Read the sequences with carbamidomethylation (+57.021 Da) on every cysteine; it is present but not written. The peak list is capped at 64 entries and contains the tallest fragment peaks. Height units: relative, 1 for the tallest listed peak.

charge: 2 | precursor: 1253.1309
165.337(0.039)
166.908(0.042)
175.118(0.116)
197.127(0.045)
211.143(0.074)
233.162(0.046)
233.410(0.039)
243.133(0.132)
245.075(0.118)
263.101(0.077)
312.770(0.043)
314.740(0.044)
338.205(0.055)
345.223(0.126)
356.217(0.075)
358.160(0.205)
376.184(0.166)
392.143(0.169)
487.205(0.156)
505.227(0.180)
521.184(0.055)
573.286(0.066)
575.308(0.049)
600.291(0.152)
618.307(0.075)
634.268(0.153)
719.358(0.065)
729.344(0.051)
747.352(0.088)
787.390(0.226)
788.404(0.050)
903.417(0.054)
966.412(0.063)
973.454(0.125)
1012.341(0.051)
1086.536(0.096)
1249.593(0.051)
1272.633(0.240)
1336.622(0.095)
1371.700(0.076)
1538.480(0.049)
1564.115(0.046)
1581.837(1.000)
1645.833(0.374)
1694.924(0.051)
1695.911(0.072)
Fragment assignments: 175.118 -> y1, 233.162 -> a2, 338.205 -> IEI-H2O internal, 345.223 -> y3, 356.217 -> IEI internal, 358.160 -> DEI internal, 376.184 -> b3, 392.143 -> FDE internal, 505.227 -> b4, 575.308 -> y5, 600.291 -> b5-H2O, 618.307 -> b5, 719.358 -> a6, 729.344 -> b6-H2O, 747.352 -> b6, 787.390 -> y7-CH4SO, 966.412 -> y8, 973.454 -> y9-CH4SO, 1086.536 -> y10-CH4SO, 1249.593 -> y11, 1272.633 -> y12-CH4SO, 1336.622 -> y12, 1371.700 -> y13-CH4SO, 1581.837 -> y15-CH4SO, 1645.833 -> y15, 1694.924 -> y16-CH4SO
Call: LFDEIEIPLVSVLADM[+15.9949]ETEGIR - very high
Chemical formula: C111H181N25O38S | Monoisotopic mass: 2504.2720 Da | Explained intensity: 74% | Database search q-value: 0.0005 | Species: Flavobacterium johnsoniae | Neutral mass: 2504.247 Da

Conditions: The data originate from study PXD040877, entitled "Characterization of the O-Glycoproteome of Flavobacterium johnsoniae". Biological source: Flavobacterium johnsoniae UW101. Proteolysis was carried out with trypsin. Instrument = Orbitrap Fusion Lumos.